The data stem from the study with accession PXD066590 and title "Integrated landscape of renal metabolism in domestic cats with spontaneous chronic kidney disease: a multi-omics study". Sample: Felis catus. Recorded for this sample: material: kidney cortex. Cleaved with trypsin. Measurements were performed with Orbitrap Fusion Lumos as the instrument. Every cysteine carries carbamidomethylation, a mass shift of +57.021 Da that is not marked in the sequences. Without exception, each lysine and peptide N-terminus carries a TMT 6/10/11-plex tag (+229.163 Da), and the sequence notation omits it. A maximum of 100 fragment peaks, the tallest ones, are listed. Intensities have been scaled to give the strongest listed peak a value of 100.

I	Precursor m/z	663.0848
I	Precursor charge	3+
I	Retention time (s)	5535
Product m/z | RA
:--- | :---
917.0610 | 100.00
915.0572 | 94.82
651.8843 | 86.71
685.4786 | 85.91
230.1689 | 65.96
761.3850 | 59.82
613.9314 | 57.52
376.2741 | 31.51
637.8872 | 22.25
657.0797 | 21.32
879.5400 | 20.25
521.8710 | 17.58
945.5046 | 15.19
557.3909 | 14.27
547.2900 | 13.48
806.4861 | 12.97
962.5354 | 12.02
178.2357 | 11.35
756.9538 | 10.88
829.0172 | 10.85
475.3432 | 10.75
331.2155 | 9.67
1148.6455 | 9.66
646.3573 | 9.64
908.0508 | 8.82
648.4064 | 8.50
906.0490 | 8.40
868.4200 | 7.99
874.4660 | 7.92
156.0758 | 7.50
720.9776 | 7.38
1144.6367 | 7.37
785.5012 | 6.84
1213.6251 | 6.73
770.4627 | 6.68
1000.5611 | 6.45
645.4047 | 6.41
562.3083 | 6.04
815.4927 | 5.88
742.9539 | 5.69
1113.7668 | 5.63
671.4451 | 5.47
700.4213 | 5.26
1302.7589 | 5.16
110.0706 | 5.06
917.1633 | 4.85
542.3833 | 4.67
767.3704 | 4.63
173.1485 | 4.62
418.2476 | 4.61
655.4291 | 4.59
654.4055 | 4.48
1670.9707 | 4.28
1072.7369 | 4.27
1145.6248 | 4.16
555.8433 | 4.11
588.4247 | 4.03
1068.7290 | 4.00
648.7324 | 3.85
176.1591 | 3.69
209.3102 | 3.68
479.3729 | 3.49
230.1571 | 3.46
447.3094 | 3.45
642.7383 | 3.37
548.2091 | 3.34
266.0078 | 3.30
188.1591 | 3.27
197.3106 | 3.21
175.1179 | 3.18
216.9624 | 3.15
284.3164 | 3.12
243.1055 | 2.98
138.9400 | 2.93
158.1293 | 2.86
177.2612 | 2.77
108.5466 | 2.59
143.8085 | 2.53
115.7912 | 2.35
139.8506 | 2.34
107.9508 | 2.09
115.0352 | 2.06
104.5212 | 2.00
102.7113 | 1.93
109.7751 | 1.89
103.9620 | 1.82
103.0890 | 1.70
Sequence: TSEVDLAKPLVK
Probability: 0.99
Elemental formula: C82[13C]12H162N17[15N]3O25
Calculated monoisotopic mass: 1986.2334 Da
Mass error: -0.4 ppm
Matched intensity: 54%
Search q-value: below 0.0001
Taxon: Felis catus
Measured neutral mass: 1986.233 Da
Residues the ladder does not order: none
Ions assigned:
376.2741 y1
475.3432 y2
588.4247 y3
685.4786 y4
521.8710 y5²⁺
1113.7668 y6
557.3909 y6²⁺
613.9314 y7²⁺
671.4451 y8²⁺
720.9776 y9²⁺
785.5012 y10²⁺
829.0172 y11²⁺
331.2155 b1
418.2476 b2
547.2900 b3
646.3573 b4
761.3850 b5
874.4660 b6
945.5046 b7
1302.7589 b8
651.8843 b8²⁺
756.9538 b10²⁺
806.4861 b11²⁺
657.0797 precursor-H2O³⁺
542.3833 internal LAK
230.1689 whole tag